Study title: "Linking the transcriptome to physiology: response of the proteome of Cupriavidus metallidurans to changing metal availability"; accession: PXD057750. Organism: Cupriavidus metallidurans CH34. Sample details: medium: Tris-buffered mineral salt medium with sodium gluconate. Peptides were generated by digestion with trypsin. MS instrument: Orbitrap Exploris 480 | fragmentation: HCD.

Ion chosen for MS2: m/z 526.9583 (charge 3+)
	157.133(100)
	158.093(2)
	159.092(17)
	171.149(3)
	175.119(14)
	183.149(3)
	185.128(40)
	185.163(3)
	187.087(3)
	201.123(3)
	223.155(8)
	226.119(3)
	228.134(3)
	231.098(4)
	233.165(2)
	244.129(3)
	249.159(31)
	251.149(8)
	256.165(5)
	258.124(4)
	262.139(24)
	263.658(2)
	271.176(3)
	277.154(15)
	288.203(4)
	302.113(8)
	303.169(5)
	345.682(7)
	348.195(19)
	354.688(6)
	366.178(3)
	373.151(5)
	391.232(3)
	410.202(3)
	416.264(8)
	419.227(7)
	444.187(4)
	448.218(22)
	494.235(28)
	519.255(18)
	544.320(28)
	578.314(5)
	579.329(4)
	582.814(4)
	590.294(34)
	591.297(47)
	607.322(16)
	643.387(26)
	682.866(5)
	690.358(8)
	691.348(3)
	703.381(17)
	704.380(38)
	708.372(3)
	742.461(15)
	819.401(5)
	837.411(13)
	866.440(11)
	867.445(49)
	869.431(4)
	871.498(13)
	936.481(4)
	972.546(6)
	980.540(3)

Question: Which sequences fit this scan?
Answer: HIDQITEVVQQIR
Probability: 99%

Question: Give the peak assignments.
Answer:
m/z 158.093: y1-NH3
m/z 175.119: y1
m/z 223.155: a2
m/z 251.149: b2
m/z 271.176: y2-NH3
m/z 288.203: y2
m/z 345.682: b6-H2O²⁺
m/z 354.688: b6²⁺
m/z 366.178: b3
m/z 410.202: b7-H2O²⁺
m/z 416.264: y3
m/z 494.235: b4
m/z 544.320: y4
m/z 579.329: a5
m/z 590.294: b5-NH3
m/z 607.322: b5
m/z 643.387: y5
m/z 690.358: b6-H2O
m/z 691.348: b6-NH3
m/z 708.372: b6
m/z 742.461: y6
m/z 819.401: b7-H2O
m/z 837.411: b7
m/z 871.498: y7
m/z 936.481: b8
m/z 972.546: y8
Probably co-isolated: ALYLAAWDK (2+, m/z 525.78): b2 185.128, y2 262.139, b3 348.195, y3 448.218, y4 519.255, y6 703.381, y7 866.440